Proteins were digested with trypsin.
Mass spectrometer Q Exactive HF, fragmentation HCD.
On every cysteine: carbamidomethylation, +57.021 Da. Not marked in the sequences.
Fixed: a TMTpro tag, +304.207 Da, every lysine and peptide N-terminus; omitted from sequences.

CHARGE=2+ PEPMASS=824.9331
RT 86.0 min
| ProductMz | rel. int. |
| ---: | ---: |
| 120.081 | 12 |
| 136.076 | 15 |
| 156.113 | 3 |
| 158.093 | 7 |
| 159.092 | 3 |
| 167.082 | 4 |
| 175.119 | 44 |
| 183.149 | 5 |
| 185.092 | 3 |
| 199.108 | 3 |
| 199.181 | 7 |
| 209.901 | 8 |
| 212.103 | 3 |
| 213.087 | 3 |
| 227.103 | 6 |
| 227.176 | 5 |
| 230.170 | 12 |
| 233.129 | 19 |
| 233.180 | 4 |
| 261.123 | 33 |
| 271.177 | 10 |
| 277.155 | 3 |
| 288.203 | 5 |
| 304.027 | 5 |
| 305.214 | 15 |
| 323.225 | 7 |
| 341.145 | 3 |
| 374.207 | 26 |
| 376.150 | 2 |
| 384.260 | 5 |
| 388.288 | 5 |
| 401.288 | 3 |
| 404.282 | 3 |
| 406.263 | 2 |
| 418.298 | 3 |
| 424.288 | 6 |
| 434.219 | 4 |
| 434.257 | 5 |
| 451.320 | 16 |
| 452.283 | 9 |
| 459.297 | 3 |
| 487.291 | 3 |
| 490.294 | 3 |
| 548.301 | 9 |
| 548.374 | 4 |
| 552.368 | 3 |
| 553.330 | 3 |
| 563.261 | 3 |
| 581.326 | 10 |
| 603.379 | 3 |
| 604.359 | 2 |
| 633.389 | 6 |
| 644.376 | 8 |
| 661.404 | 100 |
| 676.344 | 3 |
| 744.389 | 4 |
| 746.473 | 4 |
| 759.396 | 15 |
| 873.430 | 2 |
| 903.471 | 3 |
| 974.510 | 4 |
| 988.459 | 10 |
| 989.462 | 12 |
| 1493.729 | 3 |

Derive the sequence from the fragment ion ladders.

With m/z 824.9331 and charge 2+, the precursor has a neutral mass of 1647.852 Da.

Stepping through the y ions from the C-terminus, beginning from water plus a proton (19.018):
y1 175.119: +156.101 = R
y2 288.203: +113.084 = L/I
y3 401.288: +113.085 = L/I
y5 661.404: +260.116 = a gap, perhaps L/I + M(+15.99), or P + Y
How far from the last y ion to MH+? 987.45 = an unread stretch

b-ion ladder, read starting at the N-terminus, from a single proton (1.007):
b1 452.283: +451.276 = F with the terminal +304.21
b2 581.326: +129.043 = E
b3 744.389: +163.063 = Y
b4 873.430: +129.041 = E
b5 988.459: +115.029 = D

Reading, N- to C-terminus: FEYED[gap 260.116]LLR (unresolved stretches are given as masses). I and L are not distinguished.

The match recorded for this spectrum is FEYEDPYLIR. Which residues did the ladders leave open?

Gap 260.116 -> PY (260.116)
The peptide's calculated mass is 1647.847 Da.

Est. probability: 99%
Labelled peaks:
- Imm-F, 120.081
- Imm-Y, 136.076
- y1-NH3, 158.093
- y1, 175.119
- int. DP-CO, 185.092
- int. LI-CO, 199.181
- int. DP, 213.087
- int. LI, 227.176
- int. PY-CO, 233.129
- int. PY, 261.123
- y2-NH3, 271.177
- int. YL, 277.155
- y2, 288.203
- whole tag, 305.214
- int. PYL, 374.207
- int. DPY, 376.150
- y3-NH3, 384.260
- y3, 401.288
- a1, 424.288
- b1, 452.283
- int. PYLI, 487.291
- a2, 553.330
- b2, 581.326
- y5-NH3, 644.376
- y5, 661.404
- b3, 744.389
- b4, 873.430
- b5, 988.459
- b5 M+1, 989.462